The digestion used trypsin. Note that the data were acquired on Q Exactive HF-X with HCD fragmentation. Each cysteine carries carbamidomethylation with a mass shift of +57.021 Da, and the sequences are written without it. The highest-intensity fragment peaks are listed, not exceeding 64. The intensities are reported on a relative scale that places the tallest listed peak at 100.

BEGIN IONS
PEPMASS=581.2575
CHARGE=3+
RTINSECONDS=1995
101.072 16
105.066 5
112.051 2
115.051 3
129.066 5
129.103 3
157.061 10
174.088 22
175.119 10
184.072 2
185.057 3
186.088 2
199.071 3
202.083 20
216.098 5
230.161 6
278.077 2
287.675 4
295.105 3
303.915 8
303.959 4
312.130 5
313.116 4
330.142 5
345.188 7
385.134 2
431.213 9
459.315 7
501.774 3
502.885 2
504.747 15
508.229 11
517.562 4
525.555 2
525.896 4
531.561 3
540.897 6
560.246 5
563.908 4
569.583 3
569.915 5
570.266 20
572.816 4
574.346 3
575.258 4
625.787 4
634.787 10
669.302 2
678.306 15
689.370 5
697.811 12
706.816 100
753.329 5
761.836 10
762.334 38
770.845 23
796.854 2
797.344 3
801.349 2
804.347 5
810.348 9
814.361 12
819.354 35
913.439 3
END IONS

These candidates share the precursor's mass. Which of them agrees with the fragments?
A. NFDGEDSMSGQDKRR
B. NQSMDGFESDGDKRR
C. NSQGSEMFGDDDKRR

Candidate C: NSQGSEMFGDDDKRR.

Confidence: 0.99
Fragment annotation:
* 101.072 = Q immonium
* 174.088 = a2
* 175.119 = y1
* 184.072 = b2-H2O
* 185.057 = b2-NH3
* 186.088 = internal QG
* 202.083 = b2
* 216.098 = internal SQ
* 230.161 = y3++
* 287.675 = y4++
* 312.130 = b3-H2O
* 313.116 = b3-NH3
* 330.142 = b3
* 345.188 = y5++
* 431.213 = y7++
* 459.315 = y3
* 504.747 = y8++
* 570.266 = y9++
* 574.346 = y4
* 575.258 = precursor-H2O+++
* 625.787 = y10-H2O++
* 634.787 = y10++
* 669.302 = y11-H2O++
* 678.306 = y11++
* 689.370 = y5
* 697.811 = y12-H2O++
* 706.816 = y12++
* 761.836 = y13-H2O++
* 762.334 = y13-NH3++
* 770.845 = y13++
* 814.361 = y14++